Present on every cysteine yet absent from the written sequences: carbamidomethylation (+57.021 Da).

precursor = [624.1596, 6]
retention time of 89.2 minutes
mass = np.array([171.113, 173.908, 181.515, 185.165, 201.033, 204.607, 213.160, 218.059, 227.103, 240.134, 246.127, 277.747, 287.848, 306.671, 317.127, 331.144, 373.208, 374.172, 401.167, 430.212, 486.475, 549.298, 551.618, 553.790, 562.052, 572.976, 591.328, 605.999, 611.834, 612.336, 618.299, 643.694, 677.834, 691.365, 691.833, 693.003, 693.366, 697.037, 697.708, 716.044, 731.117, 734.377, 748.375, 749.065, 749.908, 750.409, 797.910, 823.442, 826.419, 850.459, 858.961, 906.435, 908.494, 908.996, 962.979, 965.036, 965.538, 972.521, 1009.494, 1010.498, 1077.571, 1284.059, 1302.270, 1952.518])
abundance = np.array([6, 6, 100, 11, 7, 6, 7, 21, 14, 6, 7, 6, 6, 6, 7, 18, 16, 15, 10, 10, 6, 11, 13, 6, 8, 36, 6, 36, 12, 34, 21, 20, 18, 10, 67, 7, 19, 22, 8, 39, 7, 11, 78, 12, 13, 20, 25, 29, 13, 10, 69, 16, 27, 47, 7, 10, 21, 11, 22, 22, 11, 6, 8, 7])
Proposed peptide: DTTTPKHDIPEFLVGCLVAFLYHLTMKPAAPEK - confident
PTMs: only the fixed ones | Molecular formula: C172H267N41O48S2 | Calculated monoisotopic mass: 3738.9154 Da | Precursor mass error: -0.4 ppm | Explained intensity: 77% | Bonds covered: 16 of 32 | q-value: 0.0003 | Protein: Fungal lipase-type domain-containing protein (CHLRE_09g390615v5, A0A2K3DE56) | Precursor neutral mass: 3738.914 Da
Interpreted peaks:
373.21: y3+
612.34: y6+
306.67: y6++
972.52: y9+
611.83: y11++
693.37: y12++
749.91: y13++
823.44: y14++
549.30: y14+++
858.96: y15++
572.98: y15+++
908.49: y16++
606.00: y16+++
965.04: y17++
643.69: y17+++
697.04: y18+++
716.04: y19+++
749.07: y20+++
1009.49: b9+
618.30: b11++
691.83: b12++
748.38: b13++
797.91: b14++
826.42: b15++
906.44: b16++
962.98: b17++
401.17: b4-H2O+
171.11: internal VA
185.17: internal LV-CO
213.16: internal LV
218.06: internal GC
227.10: internal PE
240.13: internal PAA
317.13: internal VGC
331.14: internal GCL
374.17: internal PEF
430.21: internal LVGC
591.33: internal PKHDI
750.41: y13++ isotope
909.00: y16++ isotope
965.54: y17++ isotope
1010.50: b9+ isotope

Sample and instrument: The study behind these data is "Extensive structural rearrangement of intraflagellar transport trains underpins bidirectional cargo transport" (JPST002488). Organism(s): Chlamydomonas reinhardtii. The study determines the structure of retrograde intraflagellar transport trains in Chlamydomonas cilia using cryo-electron tomography and in situ cross-linking mass spectrometry. Cilia from a temperature-sensitive dynein-2 mutant, shifted to the restrictive temperature to enrich retrograde trains, were cross-linked with DSSO during deciliation. Size-exclusion fractions of the digest were analysed by LC-MS in two independent preparations. Experimental condition: strain: CC-4422 (dhc1b-3, mt+); genotype: dhc1b-3 temperature-sensitive dynein-2 heavy chain mutant; material: cilia; treatment: 34 °C for 10 hours, in situ DSSO cross-linking; medium: Tris-acetate-phosphate (TAP); extract: DSSO cross-linked peptides, size exclusion chromatography fraction; fraction: SEC B2. Enzyme: trypsin. Instrument for these spectra: Orbitrap Eclipse.